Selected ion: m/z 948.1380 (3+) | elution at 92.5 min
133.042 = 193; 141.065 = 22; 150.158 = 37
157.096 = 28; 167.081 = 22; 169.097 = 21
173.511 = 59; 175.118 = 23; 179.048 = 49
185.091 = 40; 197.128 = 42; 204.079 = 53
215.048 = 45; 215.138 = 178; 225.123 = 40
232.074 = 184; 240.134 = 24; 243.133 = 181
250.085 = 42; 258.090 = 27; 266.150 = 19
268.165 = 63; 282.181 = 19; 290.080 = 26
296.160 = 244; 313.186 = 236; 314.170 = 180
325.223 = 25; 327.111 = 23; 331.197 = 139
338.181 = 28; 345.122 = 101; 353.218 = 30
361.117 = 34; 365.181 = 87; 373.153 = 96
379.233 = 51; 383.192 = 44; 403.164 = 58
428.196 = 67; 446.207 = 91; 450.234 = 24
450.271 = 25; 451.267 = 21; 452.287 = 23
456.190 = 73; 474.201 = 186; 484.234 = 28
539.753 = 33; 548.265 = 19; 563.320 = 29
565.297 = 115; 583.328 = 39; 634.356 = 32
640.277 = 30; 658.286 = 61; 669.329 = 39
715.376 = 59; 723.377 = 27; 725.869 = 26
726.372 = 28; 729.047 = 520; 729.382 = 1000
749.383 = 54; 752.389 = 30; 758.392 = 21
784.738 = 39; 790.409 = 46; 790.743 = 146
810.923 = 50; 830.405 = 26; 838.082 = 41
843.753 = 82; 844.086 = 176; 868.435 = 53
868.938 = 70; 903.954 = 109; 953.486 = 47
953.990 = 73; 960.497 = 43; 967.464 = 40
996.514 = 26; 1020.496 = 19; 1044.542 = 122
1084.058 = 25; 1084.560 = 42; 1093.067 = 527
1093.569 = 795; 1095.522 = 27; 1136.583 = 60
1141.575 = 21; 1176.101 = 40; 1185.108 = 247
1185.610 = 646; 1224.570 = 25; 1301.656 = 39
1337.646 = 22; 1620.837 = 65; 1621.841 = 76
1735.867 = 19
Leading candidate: EIAC[Carbamidomethyl]PSPPAIAN[Deamidated]GIILEQHDTYIYR [0.99]
Modifications: carbamidomethylation on C4 and deamidation on N12 | Calculated mass: 2841.4007 Da | Error: -3.0 ppm | Intensity explained: 59% | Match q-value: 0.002 | Residues the ladder does not order: E1-I2, P8-A9, G13-I14, T21-Y22
Ions assigned:
y1+: 175.118
y2+: 338.181
y3+: 451.267
y5+: 715.376
y6+: 830.405
y7+: 967.464
y7++: 484.234
y8+: 1095.522
y8++: 548.265
y9+: 1224.570
y10+: 1337.646
y10++: 669.329
y11++: 725.869
y13+: 1620.837
y13++: 810.923
y14+: 1735.867
y14++: 868.435
y15++: 903.954
y16++: 960.497
y18++: 1044.542
y19++: 1093.067
y20++: 1136.583
y21++: 1185.108
y22+++: 843.753
b2+: 243.133
b3+: 314.170
b4+: 474.201
b6+: 658.286
y8-NH3++: 539.753
y19-H2O++: 1084.058
y19-NH3++: 1084.560
y21-H2O++: 1176.101
b2-H2O+: 225.123
b3-H2O+: 296.160
b4-H2O+: 456.190
b6-H2O+: 640.277
a2+: 215.138
a4+: 446.207
int PPA: 266.150
int PAI: 282.181
int C[Carbamidomethyl]PS-H2O: 327.111
int C[Carbamidomethyl]PS: 345.122
int PAIA: 353.218
int PPAI: 379.233
int PSPPA: 450.234
int PPAIA: 450.271
int PSPPAI: 563.320
int PPAIAN[Deamidated]: 565.297
imm(C(cam)): 133.042
y11++ M+1: 726.372
y22+++ M+1: 844.086
y14++ M+1: 868.938
y19++ M+1: 1093.569
y21++ M+1: 1185.610
y13+ M+1: 1621.841

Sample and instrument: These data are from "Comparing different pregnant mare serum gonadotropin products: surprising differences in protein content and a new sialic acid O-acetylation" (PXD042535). The sample was obtained from Equus caballus. Experimental condition: material: pregnant mare serum gonadotropin product; product: company C. The protease used was trypsin. Run on Q Exactive.